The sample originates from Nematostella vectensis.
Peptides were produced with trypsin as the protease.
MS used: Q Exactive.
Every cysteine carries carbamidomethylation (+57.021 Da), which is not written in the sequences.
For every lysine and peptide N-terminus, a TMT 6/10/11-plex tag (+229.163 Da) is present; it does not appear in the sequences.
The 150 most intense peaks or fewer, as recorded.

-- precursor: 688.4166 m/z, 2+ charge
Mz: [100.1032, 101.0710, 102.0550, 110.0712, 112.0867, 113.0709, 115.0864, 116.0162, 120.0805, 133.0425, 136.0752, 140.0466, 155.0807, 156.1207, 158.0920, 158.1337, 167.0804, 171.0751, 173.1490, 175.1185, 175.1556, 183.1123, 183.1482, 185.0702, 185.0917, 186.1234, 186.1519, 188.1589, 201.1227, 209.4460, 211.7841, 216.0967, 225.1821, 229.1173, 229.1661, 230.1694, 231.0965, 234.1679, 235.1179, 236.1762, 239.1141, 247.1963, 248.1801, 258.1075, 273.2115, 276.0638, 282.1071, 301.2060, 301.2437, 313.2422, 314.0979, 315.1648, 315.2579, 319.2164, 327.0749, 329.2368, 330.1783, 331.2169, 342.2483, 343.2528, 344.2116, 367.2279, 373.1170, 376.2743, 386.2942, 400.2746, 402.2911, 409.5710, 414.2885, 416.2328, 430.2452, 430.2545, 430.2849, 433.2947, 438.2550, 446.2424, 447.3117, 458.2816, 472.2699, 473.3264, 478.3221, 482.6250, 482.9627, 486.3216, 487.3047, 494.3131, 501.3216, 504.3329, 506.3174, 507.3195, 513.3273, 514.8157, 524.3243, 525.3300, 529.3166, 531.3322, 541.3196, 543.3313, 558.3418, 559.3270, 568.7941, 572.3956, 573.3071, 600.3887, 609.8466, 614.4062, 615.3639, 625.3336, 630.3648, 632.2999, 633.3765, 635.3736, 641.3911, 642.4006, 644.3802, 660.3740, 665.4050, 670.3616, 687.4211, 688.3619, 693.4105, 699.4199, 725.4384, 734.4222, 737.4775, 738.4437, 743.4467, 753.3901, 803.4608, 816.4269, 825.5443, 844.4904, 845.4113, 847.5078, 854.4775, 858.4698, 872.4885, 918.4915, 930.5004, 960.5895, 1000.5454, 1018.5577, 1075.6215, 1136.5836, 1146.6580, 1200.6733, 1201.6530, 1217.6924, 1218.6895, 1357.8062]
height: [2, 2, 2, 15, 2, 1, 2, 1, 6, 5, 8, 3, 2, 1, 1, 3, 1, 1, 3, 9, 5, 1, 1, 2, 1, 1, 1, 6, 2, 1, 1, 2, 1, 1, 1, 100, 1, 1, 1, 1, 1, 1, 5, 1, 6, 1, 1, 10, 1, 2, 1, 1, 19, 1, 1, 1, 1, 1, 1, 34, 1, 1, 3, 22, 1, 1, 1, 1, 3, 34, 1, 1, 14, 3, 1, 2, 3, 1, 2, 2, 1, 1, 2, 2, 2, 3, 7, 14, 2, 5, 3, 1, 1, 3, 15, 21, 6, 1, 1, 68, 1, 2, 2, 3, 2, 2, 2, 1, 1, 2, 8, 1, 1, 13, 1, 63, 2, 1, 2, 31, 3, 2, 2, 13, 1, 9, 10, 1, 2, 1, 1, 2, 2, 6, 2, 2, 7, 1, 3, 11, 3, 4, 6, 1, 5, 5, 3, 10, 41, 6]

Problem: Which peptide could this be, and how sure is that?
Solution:
1) ADLLTEQK (0.99)

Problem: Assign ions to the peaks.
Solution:
ion	m/z
Imm-Q	101.0710
Imm-E	102.0550
intact tag	230.1694
a1	273.2115
b1	301.2060
y1	376.2743
b2	416.2328
y2-H2O	486.3216
y2-NH3	487.3047
a3	501.3216
y2	504.3329
b3	529.3166
a4	614.4062
y3-H2O	615.3639
y3	633.3765
b4	642.4006
b5-H2O	725.4384
y4	734.4222
b5	743.4467
a6	844.4904
y5	847.5078
b6-H2O	854.4775
b6	872.4885
y6	960.5895
b7	1000.5454
y7	1075.6215

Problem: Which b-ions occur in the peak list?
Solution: b1, b2, b3, b4, b5, b6 and b7.

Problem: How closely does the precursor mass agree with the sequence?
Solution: Against the calculated m/z of 688.4135, the error is +4.5 ppm.